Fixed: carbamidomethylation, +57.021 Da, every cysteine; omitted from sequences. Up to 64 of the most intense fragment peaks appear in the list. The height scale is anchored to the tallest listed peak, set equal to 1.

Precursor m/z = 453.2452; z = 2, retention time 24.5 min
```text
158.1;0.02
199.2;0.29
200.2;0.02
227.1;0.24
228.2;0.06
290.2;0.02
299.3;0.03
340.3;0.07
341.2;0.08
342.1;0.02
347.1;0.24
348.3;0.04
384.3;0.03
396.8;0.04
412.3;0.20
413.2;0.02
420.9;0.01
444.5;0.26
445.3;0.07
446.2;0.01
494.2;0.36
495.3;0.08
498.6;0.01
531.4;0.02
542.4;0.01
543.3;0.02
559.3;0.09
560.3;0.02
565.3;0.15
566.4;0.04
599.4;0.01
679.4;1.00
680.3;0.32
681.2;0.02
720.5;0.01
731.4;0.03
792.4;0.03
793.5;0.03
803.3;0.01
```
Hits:
- LLNAFGDR	0.99
Intensity explained: 89%; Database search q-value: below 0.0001
Matched peaks: {"y_3": 347.1, "y_4": 494.2, "y_5": 565.3, "y_6": 679.4, "y_6++": 340.3, "y_7": 792.4, "y_7++": 396.8, "b_2": 227.1, "b_3": 341.2, "b_4": 412.3, "b_5": 559.3, "b_7": 731.4, "a_2": 199.2, "a_4": 384.3, "prec-H2O++": 444.5, "b_4 isotope": 413.2, "y_4 isotope": 495.3, "b_5 isotope": 560.3, "y_5 isotope": 566.4, "y_6 isotope": 680.3}

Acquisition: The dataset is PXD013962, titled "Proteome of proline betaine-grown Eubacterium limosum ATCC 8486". Taxon: Eubacterium limosum. Sample details: strain: ATCC 8486; material: cells; medium: defined medium with 50 mM proline betaine; treatment: growth substrate proline betaine. Protease: trypsin. The measurements were made on Orbitrap Fusion. Fragment tolerance: 0.5 m/z.